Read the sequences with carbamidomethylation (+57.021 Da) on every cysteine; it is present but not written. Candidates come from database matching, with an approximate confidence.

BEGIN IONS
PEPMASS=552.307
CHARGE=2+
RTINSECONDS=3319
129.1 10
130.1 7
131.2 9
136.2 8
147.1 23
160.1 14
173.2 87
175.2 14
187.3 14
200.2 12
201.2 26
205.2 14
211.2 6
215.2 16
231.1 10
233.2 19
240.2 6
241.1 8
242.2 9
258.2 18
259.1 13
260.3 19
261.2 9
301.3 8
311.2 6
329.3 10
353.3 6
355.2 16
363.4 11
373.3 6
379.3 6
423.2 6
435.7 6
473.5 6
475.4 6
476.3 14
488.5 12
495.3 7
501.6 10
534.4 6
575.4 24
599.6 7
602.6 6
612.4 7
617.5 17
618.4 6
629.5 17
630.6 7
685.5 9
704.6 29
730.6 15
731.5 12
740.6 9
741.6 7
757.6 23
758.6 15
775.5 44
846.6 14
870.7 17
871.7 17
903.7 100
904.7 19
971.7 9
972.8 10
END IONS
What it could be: {"SLGAAEVLSTR": 0.99}
Formula: C46H82N14O17; Share of listed intensity explained: 46%; Cleavages seen: 8 of 10; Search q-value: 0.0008; Measured neutral mass: 1102.599 Da; Stretches of unproven order: S1-L2, S9-T10
Ions assigned: 903.7 y9+ | 173.2 a2+ | 775.5 y7+ | 704.6 y6+ | 201.2 b2+ | 575.4 y5+ | 904.7 y9+ isotope | 258.2 b3+ | 846.6 y8+ | 175.2 y1+ | 476.3 y4+ | 363.4 y3+ | 329.3 b4+ | 301.3 a4+ | 240.2 b3-H2O+ | 379.3 y7-H2O++ | 311.2 b4-H2O+

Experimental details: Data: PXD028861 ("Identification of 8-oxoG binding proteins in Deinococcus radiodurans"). organism=Deinococcus radiodurans R1 = ATCC 13939 = DSM 20539. Lysates were pulled down with biotinylated 8-oxoG or unmodified 24-mer RNA on streptavidin beads and eluted with high salt. The eluate was run briefly into SDS-PAGE and digested with trypsin in-gel. LC-MS/MS on Orbitrap, with Sequest HT spectral counting. Sample details: strain: R1 (ATCC 13939); material: whole-cell lysate; genotype: wild type; treatment: 8-oxoG-modified RNA bait; medium: TGY; time: harvested at OD600 0.8; extract: RNA affinity pull-down eluate. Protease: trypsin. Ion dissociation was performed by HCD. Low-resolution MS/MS; allow 0.5 m/z on fragment masses.